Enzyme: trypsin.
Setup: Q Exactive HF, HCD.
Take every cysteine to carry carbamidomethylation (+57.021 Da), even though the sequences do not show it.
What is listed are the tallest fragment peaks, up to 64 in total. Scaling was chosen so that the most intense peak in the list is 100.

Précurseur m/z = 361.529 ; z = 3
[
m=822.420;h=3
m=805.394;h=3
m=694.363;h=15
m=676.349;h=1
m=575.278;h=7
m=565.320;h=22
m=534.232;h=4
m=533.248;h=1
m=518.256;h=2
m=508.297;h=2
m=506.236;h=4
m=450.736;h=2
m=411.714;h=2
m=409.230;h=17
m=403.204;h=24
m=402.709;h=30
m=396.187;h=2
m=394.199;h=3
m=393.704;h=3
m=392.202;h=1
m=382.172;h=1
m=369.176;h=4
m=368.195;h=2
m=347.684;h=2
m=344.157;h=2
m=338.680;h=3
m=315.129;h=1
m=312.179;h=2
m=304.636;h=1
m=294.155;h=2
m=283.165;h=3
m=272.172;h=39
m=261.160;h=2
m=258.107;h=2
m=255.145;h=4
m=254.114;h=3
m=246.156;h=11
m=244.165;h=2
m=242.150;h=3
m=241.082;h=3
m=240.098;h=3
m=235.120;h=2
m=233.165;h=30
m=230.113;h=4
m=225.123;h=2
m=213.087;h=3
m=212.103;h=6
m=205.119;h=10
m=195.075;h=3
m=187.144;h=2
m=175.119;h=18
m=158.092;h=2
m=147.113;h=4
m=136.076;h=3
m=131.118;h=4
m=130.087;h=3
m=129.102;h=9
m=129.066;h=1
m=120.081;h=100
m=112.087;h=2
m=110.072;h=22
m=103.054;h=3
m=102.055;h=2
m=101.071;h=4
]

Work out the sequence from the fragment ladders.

The precursor sits at m/z 361.529 with charge 3+, so the neutral mass is 1081.565 Da.

y series, read from the C-terminus, beginning at water plus a proton (19.018):
y1 175.119: +156.101 = R
y2 272.172: +97.053 = P
y3 409.230: +137.058 = H
y4 508.297: +99.067 = V
y5 565.320: +57.023 = G
y6 694.363: +129.043 = E
y7 822.420: +128.057 = Q
Remaining mass between the last y ion and MH+: 260.15 = a gap, perhaps F + L/I

Stepping through the b ions from the N-terminus, beginning from a proton (1.007):
b2 261.160: +260.153 = a gap, perhaps F + L/I
b4 518.256: +257.096 = a gap, perhaps C(+57.02) + P, or E + Q
b5 575.278: +57.022 = G

From these steps alone: <260.153>QEGVHPR.

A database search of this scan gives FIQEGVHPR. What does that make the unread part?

FI weighs 260.152, for the gap of 260.153.
Peptide mass: 1081.567 Da (calculated).

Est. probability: 99%
Identified fragments:
m/z 120.081: F immonium
m/z 272.172: y2
m/z 233.165: a2
m/z 402.709: y7-H2O++
m/z 403.204: y7-NH3++
m/z 110.072: H immonium
m/z 565.320: y5
m/z 175.119: y1
m/z 409.230: y3
m/z 694.363: y6
m/z 205.119: y3++
m/z 575.278: b5
m/z 101.071: Q immonium
m/z 255.145: y2-NH3
m/z 230.113: int QE-CO
m/z 240.098: int QE-H2O
m/z 242.150: int IQ
m/z 283.165: y5++
m/z 338.680: y6-H2O++
m/z 822.420: y7
m/z 805.394: y7-NH3
m/z 508.297: y4
m/z 258.107: int QE
m/z 158.092: y1-NH3
m/z 235.120: int HP
m/z 294.155: int GVH
m/z 261.160: b2
m/z 102.055: E immonium
m/z 518.256: b4
m/z 112.087: R-NH3 immonium
m/z 411.714: y7++
m/z 347.684: y6++
m/z 315.129: int QEG
m/z 676.349: y6-H2O
m/z 392.202: y3-NH3